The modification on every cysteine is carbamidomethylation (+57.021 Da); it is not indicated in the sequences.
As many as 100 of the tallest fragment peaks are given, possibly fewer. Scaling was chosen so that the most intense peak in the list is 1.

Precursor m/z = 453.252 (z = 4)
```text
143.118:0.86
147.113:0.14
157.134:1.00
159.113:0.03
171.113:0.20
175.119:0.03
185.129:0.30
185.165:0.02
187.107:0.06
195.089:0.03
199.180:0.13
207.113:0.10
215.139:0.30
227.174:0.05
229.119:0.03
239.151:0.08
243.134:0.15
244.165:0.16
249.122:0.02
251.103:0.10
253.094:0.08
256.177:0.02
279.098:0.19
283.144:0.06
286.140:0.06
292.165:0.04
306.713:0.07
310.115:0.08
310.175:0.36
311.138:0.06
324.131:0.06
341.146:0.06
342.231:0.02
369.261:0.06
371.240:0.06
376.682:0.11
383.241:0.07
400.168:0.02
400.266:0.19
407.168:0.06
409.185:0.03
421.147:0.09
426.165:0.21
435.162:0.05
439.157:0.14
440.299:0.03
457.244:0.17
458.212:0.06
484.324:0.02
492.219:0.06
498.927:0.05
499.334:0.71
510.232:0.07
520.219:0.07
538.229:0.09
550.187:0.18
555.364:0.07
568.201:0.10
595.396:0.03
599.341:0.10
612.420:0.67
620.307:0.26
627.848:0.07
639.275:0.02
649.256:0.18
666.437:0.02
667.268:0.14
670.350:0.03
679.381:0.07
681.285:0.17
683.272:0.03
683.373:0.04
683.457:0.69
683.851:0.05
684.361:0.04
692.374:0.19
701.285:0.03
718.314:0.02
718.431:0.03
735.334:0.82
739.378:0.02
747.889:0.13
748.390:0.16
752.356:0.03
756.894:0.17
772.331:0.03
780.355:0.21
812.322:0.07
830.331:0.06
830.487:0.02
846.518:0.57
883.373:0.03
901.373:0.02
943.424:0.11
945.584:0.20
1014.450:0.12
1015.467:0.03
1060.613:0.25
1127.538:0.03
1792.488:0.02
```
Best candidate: ALLEEGHDVYALVRPK
Confidence: 0.99
Elemental formula: C82H132N22O24 | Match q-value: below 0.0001 | Source protein: Dihydroflavonol-4-reductase (dfrA, Q6MRE5) | Location: 20-35 | Organism: Bdellovibrio bacteriovorus | Measured neutral mass: 1808.979 Da | Order taken from the database: A1-L2
Peak identities: 147.113 y_1 | 157.134 a_2 | 185.129 b_2 | 195.089 int GH | 199.180 int LL-CO | 215.139 int LE-CO | 227.174 int LL | 243.134 int LE | 244.165 y_2 | 253.094 int HD | 256.177 int VR | 306.713 y_5^2 | 310.115 int GHD | 324.131 int EGH | 342.231 y_6^2 | 369.261 int LVR | 383.241 y_3-NH3 | 400.266 y_3 | 409.185 int GHDV | 439.157 int EGHD | 440.299 int ALVR | 499.334 y_4 | 595.396 y_5-NH3 | 599.341 y_10^2 | 612.420 y_5 | 627.848 y_11^2 | 683.373 y_12-H2O^2 | 683.457 y_6 | 692.374 y_12^2 | 747.889 y_13-H2O^2 | 748.390 y_13-H2O^2 iso1 | 756.894 y_13^2 | 846.518 y_7 | 945.584 y_8 | 1060.613 y_9 | 1127.538 b_10
Looks chimeric with: GLDYFYK, 2+, precursor 453.22. Ions: 171.113 b_2 | 286.140 b_3 | 310.175 y_2 | 457.244 y_3 | 620.307 y_4 | 735.334 y_5

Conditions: Conditions of this sample: organism: Bdellovibrio bacteriovorus; material: cells; extract: whole cell extract; method: Q Exactive, HCD, 120 min gradient. The proteins had been digested by trypsin. These are HCD spectra.